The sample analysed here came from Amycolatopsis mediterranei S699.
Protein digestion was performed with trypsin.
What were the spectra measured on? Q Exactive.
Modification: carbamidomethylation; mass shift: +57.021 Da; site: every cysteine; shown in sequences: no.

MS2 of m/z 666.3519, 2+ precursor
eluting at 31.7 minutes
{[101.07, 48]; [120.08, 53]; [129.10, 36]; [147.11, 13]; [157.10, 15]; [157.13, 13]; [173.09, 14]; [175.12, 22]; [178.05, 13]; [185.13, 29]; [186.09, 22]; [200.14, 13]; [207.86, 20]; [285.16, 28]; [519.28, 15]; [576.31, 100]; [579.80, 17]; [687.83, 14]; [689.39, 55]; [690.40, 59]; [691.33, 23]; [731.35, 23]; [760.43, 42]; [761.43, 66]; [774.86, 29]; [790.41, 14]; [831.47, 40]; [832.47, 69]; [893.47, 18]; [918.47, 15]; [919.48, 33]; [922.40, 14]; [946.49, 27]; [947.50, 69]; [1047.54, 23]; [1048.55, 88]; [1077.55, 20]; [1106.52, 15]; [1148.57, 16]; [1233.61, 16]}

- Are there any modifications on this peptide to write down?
  No, none to report.

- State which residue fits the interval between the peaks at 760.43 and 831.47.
  The residue mass of alanine (A) is 71.04, which matches the gap of 71.04.

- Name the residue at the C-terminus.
  Arginine (R).

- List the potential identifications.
  1) VGQTDAAIGSSGLR - 0.99

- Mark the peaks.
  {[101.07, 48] imm. Q; [120.08, 53] ?; [129.10, 36] a(2); [147.11, 13] ?; [157.10, 15] b(2); [157.13, 13] ?; [173.09, 14] ?; [175.12, 22] y(1); [178.05, 13] ?; [185.13, 29] ?; [186.09, 22] ?; [200.14, 13] ?; [207.86, 20] ?; [285.16, 28] b(3); [519.28, 15] y(5); [576.31, 100] y(6); [579.80, 17] ?; [687.83, 14] ?; [689.39, 55] y(7); [690.40, 59] ?; [691.33, 23] ?; [731.35, 23] ?; [760.43, 42] y(8); [761.43, 66] ?; [774.86, 29] ?; [790.41, 14] ?; [831.47, 40] y(9); [832.47, 69] ?; [893.47, 18] ?; [918.47, 15] ?; [919.48, 33] ?; [922.40, 14] ?; [946.49, 27] y(10); [947.50, 69] ?; [1047.54, 23] y(11); [1048.55, 88] ?; [1077.55, 20] ?; [1106.52, 15] ?; [1148.57, 16] ?; [1233.61, 16] ?}